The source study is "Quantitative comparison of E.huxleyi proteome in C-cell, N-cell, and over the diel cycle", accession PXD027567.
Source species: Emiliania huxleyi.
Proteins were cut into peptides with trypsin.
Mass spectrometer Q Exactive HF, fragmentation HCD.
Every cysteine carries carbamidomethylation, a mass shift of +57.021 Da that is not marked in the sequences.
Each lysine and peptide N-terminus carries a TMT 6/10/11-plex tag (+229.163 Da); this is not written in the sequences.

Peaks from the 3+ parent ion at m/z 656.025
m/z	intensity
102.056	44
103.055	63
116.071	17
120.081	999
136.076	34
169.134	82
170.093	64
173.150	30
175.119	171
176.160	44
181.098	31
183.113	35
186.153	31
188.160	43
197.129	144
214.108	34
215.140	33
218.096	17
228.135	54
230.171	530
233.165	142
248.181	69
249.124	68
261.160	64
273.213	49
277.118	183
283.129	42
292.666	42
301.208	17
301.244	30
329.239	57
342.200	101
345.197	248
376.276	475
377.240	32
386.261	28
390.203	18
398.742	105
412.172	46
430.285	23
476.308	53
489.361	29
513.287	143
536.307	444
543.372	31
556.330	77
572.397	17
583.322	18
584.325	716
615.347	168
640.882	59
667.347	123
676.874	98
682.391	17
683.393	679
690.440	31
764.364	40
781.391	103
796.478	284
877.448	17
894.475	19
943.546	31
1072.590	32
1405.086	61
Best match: DPAAVLFEINMCK, 0.99
Mods: only the fixed ones; Theoretical neutral mass: 1965.0469 Da; Intensity explained: 72%; Cleavages seen: 11 of 12; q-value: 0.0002
Peaks accounted for: 120.08 is immonium F | 584.33 is b4 | 683.39 is b5 | 230.17 is cleaved tag | 376.28 is y1 | 536.31 is y2 | 796.48 is b6 | 345.20 is b1 | 277.12 is int(FE) | 513.29 is b3 | 233.17 is int(LF-CO) | 667.35 is y3 | 781.39 is y4 | 556.33 is a4 | 249.12 is int(FE-CO) | 261.16 is int(LF) | 228.14 is int(IN) | 102.06 is immonium E | 764.36 is y4-NH3 | 1072.59 is b8 | 943.55 is b7 | 894.48 is y5 | 390.20 is int(LFE) | 877.45 is y5-NH3